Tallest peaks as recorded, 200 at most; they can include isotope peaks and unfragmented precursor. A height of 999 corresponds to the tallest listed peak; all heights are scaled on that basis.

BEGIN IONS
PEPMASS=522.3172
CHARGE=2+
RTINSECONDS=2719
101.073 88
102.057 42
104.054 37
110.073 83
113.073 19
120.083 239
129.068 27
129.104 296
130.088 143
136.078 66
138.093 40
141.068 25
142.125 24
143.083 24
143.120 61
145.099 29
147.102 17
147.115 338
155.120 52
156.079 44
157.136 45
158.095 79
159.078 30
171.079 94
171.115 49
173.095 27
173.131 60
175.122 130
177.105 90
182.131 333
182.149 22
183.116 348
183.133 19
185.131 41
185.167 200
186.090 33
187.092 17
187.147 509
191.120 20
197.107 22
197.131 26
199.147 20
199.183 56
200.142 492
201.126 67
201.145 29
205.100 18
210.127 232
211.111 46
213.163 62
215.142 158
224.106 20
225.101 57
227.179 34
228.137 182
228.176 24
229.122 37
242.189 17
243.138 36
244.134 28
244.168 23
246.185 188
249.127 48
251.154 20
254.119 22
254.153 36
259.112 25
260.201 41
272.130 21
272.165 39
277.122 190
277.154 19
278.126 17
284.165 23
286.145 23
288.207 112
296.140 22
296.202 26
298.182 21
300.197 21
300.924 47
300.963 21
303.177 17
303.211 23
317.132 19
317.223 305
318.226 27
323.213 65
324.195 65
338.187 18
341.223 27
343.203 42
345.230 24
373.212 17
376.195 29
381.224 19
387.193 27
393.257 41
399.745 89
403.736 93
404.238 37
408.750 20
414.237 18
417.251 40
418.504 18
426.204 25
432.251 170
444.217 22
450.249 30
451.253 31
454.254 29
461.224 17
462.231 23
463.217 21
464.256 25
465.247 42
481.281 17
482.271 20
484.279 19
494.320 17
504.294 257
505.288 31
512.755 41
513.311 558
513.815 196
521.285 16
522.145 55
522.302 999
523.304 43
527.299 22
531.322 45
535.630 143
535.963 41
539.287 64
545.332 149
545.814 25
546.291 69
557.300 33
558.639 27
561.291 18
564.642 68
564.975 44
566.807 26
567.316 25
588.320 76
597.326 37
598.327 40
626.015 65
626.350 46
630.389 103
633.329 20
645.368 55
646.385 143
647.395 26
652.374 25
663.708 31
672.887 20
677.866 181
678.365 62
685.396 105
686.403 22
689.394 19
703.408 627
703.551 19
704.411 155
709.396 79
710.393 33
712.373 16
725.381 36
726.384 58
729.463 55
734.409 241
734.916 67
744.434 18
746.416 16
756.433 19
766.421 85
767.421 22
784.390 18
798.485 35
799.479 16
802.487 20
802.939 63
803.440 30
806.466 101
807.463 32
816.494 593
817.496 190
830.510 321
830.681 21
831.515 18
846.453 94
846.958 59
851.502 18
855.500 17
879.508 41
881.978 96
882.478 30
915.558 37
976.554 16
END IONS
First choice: QVLGTIDGLK
Estimated probability: 0.99
Mods: none
Formula: C46H82N12O15
Intensity explained: 46%
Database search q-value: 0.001
From protein: UPF0291 protein BTBSAS_100005 (BTBSAS_100005, A0A1D2LT98)
Protein positions: 42-51
Organism: Brochothrix thermosphacta
Cleavage: one end was not made by the enzyme
Residues whose order the peaks leave open: none
Fragment assignments:
- 147.115: y1 +K
- 260.201: y2 +L
- 317.223: y3 +G
- 432.251: y4 +D
- 545.332: y5 +I
- 646.385: y6 +T
- 703.408: y7 +G
- 816.494: y8 +L
- 408.750: y8++
- 915.558: y9 +V
- 228.137: b2 +QV
- 341.223: b3 +L
- 129.104: y1-H2O
- 130.088: y1-NH3
- 242.189: y2-H2O
- 300.197: y3-NH3
- 414.237: y4-H2O
- 685.396: y7-H2O
- 343.203: y7-H2O++
- 798.485: y8-H2O
- 399.745: y8-H2O++
- 210.127: b2-H2O
- 211.111: b2-NH3
- 323.213: b3-H2O
- 324.195: b3-NH3
- 481.281: b5-H2O
- 482.271: b5-NH3
- 709.396: b7-H2O
- 766.421: b8-H2O
- 879.508: b9-H2O
- 101.073: a1
- 200.142: a2
- 513.311: parent-H2O++
- 141.068: internal-GT-H2O
- 143.120: internal-LG-CO
- 159.078: internal-GT
- 171.115: internal-LG
- 185.167: internal-VL-CO
- 187.147: internal-TI-CO
- 197.131: internal-TI-H2O
- 201.126: internal-ID-CO
- 213.163: internal-VL
- 215.142: internal-TI
- 229.122: internal-ID
- 254.153: internal-LGT-H2O
- 272.165: internal-LGT
- 286.145: internal-IDG
- 387.193: internal-GTID
- 201.145: a2 13C
- 318.226: y3 13C
- 513.815: parent-H2O++ 13C
- 686.403: y7-H2O 13C
- 704.411: y7 13C
- 710.393: b7-H2O 13C
- 767.421: b8-H2O 13C
- 817.496: y8 13C

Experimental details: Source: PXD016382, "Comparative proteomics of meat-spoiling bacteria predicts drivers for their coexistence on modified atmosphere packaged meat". Proteins were subjected to digestion with trypsin. The peptide ions were fragmented by HCD; the mass spectrometer was Q Exactive HF-X.